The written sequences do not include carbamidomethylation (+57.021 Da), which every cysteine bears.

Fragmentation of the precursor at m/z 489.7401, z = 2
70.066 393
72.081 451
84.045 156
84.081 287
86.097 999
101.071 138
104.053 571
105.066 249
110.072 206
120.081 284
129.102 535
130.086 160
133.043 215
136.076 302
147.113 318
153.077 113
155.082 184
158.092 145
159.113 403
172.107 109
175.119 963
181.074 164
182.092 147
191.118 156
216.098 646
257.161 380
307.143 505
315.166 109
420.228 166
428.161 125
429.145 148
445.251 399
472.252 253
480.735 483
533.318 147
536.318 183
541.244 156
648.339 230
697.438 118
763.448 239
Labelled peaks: 147.113 = y1 +K, 307.143 = y2 +C, 420.228 = y3 +L, 648.339 = y5 +DL, 129.102 = y1-H2O, 130.086 = y1-NH3, 182.092 = b2-H2O, 428.161 = b4-H2O, 429.145 = b4-NH3, 541.244 = b5-H2O, 101.071 = a1, 172.107 = a2, 480.735 = p-H2O++, 84.045 = imm Q-NH3, 84.081 = imm K-NH3, 86.097 = imm L/I, 104.053 = imm M, 133.043 = imm C(cam)
Candidates, best first:
#1 QAMDLLCK, 0.99
Chemical formula: C40H71N11O13S2
Matched intensity: 46%
Organism: Nematostella vectensis
Precursor neutral mass: 977.466 Da
Order taken from the database: Q1-M3, D4-L5

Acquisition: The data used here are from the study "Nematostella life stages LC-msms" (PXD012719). The specimen is from Nematostella vectensis. Digestion enzyme: trypsin. Spectra were recorded on Q Exactive using HCD fragmentation.